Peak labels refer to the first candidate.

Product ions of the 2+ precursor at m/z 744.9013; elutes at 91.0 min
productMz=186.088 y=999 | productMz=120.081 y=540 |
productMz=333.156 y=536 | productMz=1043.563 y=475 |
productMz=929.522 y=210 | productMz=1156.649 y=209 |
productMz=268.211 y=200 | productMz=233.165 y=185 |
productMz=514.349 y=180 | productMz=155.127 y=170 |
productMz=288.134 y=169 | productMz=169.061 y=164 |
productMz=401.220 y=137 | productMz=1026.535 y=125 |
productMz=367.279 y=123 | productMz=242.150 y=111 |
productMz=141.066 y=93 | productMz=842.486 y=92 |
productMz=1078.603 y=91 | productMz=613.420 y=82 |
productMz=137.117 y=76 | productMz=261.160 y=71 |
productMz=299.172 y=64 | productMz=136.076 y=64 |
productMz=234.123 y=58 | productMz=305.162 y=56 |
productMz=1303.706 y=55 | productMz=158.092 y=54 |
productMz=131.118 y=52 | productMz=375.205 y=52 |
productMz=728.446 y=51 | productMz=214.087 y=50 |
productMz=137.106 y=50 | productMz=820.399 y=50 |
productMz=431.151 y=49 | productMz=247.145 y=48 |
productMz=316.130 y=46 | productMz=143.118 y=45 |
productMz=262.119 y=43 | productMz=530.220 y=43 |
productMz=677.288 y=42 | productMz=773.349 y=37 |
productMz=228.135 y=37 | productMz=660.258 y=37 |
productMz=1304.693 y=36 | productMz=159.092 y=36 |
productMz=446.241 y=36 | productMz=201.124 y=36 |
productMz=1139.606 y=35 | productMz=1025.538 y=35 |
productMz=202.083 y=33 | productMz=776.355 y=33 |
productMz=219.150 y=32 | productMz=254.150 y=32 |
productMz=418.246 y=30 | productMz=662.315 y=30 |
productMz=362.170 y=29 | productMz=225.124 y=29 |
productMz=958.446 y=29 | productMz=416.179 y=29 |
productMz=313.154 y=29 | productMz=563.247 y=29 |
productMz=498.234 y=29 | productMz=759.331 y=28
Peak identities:
ion	m/z
y1	155.127
y2	268.211
y3	367.279
y4	514.349
y5	613.420
y6	728.446
y7	842.486
y8	929.522
y9	1043.563
y10	1156.649
y11	1303.706
b2	186.088
b3	333.156
b4	446.241
y1-18	137.117
y9-17	1026.535
b2-17	169.061
b3-17	316.130
a2	158.092
a3	305.162
a4	418.246
internal-NS	202.083
internal-VF-28	219.150
internal-LN	228.135
internal-FL-28	233.165
internal-NF-28	234.123
internal-VF	247.145
internal-FL	261.160
internal-NF	262.119
internal-DVF	362.170
internal-NFL	375.205
internal-SNDV	416.179
internal-NSND	431.151
imm(F)	120.081
Top candidate: ANFLNSNDVFVLK[Label:13C(6)15N(2)], very strong, 99%
Modified residues: a heavy SILAC label on K13 | Molecular formula: C62[13C]6H105N15[15N]2O20 | Calculated mass: 1487.7864 Da | Mass error: +1.1 ppm | Order taken from the database: A1-N2

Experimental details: Sample origin: Homo sapiens. Recorded for this sample: strain: SNU-1; material: cells; health: stomach cancer; fraction: fraction 7. Protease used: trypsin. Spectra from Q Exactive, fragmentation method HCD.